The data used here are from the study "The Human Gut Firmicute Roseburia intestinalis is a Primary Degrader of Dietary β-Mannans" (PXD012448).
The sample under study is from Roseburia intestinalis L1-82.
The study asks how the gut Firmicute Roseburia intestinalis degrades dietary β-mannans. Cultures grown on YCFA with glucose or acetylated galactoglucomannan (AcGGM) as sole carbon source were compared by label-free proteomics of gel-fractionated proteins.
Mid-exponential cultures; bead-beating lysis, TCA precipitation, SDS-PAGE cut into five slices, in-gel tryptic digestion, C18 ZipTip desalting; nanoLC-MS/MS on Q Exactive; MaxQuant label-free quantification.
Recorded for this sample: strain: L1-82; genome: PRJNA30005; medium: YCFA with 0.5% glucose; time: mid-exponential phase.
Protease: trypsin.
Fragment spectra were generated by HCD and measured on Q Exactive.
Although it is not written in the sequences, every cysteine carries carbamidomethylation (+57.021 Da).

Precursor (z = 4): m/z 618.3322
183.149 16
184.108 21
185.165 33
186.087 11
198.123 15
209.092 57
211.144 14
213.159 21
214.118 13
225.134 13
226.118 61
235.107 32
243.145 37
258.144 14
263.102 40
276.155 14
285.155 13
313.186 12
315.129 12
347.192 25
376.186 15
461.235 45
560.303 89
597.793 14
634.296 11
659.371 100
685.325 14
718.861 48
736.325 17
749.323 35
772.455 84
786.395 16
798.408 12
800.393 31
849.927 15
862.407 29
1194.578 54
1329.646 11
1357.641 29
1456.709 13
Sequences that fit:
#1 NKPIFTPHIDTGDYVIVVNAEK	good, 90%
Chemical formula: C113H176N28O34
Theoretical neutral mass: 2469.2904 Da
Share of listed intensity explained: 63%
Bonds covered: 9 of 21
Species: Roseburia intestinalis
Observed mass: 2469.300 Da
Residues the ladder does not order: N1-K2, P3-D13, E21-K22
Fragment ions:
| m/z | ion |
|---|---|
| 276.155 | y2+ |
| 347.192 | y3+ |
| 461.235 | y4+ |
| 560.303 | y5+ |
| 659.371 | y6+ |
| 772.455 | y7+ |
| 243.145 | b2+ |
| 718.861 | b13++ |
| 800.393 | b14++ |
| 849.927 | b15++ |
| 258.144 | y2-H2O+ |
| 225.134 | b2-H2O+ |
| 226.118 | b2-NH3+ |
| 183.149 | internal-PI-CO |
| 185.165 | internal-VI-CO |
| 186.087 | internal-NA |
| 211.144 | internal-PI |
| 213.159 | internal-VI |
| 214.118 | internal-VN |
| 285.155 | internal-VNA |
| 313.186 | internal-VVN |
| 315.129 | internal-NAE |
Further peaks fit a co-eluting peptide: DFLLDM(+15.99)SPAGR (2+, m/z 619.30): b2+ 263.102, b3+ 376.186, y6+ 634.296, y7+ 749.323, y8+ 862.407